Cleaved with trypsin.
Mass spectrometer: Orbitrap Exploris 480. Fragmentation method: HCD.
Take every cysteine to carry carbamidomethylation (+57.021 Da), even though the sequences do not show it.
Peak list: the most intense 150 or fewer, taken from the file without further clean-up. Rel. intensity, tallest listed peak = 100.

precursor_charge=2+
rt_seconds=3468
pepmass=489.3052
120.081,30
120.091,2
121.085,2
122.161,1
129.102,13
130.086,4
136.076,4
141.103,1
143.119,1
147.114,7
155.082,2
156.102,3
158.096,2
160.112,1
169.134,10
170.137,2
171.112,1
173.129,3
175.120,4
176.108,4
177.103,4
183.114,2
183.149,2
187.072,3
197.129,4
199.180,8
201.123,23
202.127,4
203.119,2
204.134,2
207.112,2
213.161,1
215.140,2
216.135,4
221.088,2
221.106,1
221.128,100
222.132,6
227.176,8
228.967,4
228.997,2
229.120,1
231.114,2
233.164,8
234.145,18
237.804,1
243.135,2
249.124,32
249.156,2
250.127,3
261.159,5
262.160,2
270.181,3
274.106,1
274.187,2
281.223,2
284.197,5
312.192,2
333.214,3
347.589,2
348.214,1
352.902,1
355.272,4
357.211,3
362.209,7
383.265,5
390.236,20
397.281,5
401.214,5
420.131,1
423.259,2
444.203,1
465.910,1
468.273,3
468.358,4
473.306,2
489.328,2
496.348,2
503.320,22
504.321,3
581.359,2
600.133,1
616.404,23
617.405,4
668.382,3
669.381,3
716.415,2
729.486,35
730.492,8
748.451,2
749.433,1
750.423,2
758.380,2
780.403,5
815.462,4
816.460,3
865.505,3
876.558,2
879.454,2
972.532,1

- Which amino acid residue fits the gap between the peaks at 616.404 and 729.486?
  A gap of 113.082 fits leucine or isoleucine (L/I), residue mass 113.084.

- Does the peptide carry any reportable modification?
  No, none.

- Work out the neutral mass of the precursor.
  By the relation M = (m/z − 1.00728) × 2, M is 976.596 Da.

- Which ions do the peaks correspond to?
  221.128 is a2+, 729.486 is y7+, 249.124 is b2+, 120.081 is immonium F, 616.404 is y6+, 503.320 is y5+, 390.236 is y4+, 234.145 is y2+, 129.102 is y1-H2O+, 730.492 is y7+ M+1, 199.180 is int. LL-CO, 227.176 is int. LL, 233.164 is int. FL-CO, 147.114 is y1+, 362.209 is b3+, 222.132 is a2+ M+1, 261.159 is int. FL, 284.197 is int. LLG, 383.265 is int. LLGV, 397.281 is int. LLLG, 130.086 is y1-NH3+, 216.135 is y2-H2O+, 617.405 is y6+ M+1, 250.127 is b2+ M+1, 270.181 is int. LGV, 333.214 is y3+, 504.321 is y5+ M+1, 357.211 is int. LGVS, 121.085 is immonium F M+1, 876.558 is y8+, 262.160 is int. FL M+1, 231.114 is b2-H2O+, 143.119 is int. LG-CO, 171.112 is int. LG

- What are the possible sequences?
  TFLLLGVSK
Chance of being right: 99%

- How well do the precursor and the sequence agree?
  Expected m/z 489.3051; deviation +0.1 ppm.

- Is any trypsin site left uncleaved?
  There are none.

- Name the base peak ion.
  What appears at m/z 221.128 is a2+, namely the first 2 residues (TF), charge 1+, minus CO.

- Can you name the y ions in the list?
  y1, y2, y3, y4, y5, y6, y7 and y8.